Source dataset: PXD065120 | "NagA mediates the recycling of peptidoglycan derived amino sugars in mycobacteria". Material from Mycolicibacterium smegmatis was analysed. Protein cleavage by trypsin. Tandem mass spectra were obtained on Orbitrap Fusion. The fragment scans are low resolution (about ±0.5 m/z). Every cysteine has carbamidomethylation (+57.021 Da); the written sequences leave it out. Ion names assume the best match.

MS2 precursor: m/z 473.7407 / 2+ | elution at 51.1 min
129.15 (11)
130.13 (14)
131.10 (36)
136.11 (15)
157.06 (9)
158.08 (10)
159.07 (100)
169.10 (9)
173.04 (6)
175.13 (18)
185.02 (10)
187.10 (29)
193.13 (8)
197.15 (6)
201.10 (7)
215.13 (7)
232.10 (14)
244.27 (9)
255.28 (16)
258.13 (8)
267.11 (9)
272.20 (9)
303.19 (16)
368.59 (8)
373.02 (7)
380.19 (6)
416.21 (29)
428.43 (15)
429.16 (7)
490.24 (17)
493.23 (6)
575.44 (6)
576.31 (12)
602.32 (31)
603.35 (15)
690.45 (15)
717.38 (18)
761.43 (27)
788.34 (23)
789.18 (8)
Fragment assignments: y1 at 175.13; y2 at 232.10; y3 at 303.19; y4 at 416.21; y5 at 602.32; y6 at 717.38; y7 at 788.34; y1-18 at 157.06; y1-17 at 158.08; y2-17 at 215.13; a2 at 131.10; y5 M+1 at 603.35; y7 M+1 at 789.18
Suggested sequence: SAADWLAGR (prob. 0.99)
Modifications: none
Elemental formula: C41H63N13O13
From protein: Phosphoglycerate mutase (MSMEI_0944, I7G4H8)